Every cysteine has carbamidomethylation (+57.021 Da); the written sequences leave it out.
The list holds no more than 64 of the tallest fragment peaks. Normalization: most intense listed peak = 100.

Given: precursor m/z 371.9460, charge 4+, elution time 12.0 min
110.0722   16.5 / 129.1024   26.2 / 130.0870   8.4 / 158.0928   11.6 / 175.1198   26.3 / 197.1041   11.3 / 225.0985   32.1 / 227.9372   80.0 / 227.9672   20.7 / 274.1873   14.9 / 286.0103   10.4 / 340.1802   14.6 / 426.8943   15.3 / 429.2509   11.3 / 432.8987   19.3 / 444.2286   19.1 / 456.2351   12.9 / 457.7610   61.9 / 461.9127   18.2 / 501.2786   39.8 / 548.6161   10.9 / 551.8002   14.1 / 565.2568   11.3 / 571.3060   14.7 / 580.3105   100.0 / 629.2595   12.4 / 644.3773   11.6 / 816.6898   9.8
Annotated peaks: 580.3105 is y11^2+ | 457.7610 is y8^2+ | 501.2786 is y9^2+ | 225.0985 is int SH | 175.1198 is y1 | 432.8987 is y12^3+ | 461.9127 is y13^3+ | 110.0722 is H immonium | 274.1873 is y2 | 571.3060 is y11-H2O^2+ | 551.8002 is y10^2+ | 158.0928 is y1-NH3 | 644.3773 is y5 | 197.1041 is int SH-CO | 429.2509 is y7^2+
Interpretation: TSHGTSGGREIQVR (99%)
Chemical formula: C59H101N23O22; Error: +3.9 ppm; Explained intensity: 62%; Bond coverage: 10 of 13; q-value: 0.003; Peptide ends: one end was not made by the enzyme; Residues whose order the peaks leave open: G8-R9, E10-Q12

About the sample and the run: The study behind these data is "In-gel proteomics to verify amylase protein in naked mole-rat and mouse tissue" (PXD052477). Species in the dataset: Mus musculus and Heterocephalus glaber. The sample: extract: in-gel tryptic digest. The protease used was trypsin. Fragmentation by HCD; spectra measured on Orbitrap Exploris 480.